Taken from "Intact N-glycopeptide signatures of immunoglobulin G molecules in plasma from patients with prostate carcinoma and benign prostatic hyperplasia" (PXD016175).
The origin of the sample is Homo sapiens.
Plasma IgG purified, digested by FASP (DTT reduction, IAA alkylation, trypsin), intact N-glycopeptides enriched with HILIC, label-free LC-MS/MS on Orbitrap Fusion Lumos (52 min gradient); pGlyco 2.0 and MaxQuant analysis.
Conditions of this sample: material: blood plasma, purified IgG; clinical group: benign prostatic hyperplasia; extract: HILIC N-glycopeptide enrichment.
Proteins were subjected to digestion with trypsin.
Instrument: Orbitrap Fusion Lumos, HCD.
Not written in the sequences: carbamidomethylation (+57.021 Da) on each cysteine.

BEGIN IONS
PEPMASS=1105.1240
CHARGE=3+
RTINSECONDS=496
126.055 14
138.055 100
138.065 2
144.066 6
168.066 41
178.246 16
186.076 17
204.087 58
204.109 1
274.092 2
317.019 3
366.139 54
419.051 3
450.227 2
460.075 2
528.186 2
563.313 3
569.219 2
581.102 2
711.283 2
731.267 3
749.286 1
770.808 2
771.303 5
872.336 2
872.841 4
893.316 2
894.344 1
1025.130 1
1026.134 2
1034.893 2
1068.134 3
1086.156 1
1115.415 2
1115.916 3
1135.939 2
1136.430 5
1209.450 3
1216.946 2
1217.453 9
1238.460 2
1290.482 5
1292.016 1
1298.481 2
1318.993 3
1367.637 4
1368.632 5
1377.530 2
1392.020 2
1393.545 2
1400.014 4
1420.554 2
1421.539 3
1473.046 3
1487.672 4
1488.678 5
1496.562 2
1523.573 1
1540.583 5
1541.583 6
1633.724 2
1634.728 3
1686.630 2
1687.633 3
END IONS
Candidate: no confident match
Neutral mass: 3312.350 Da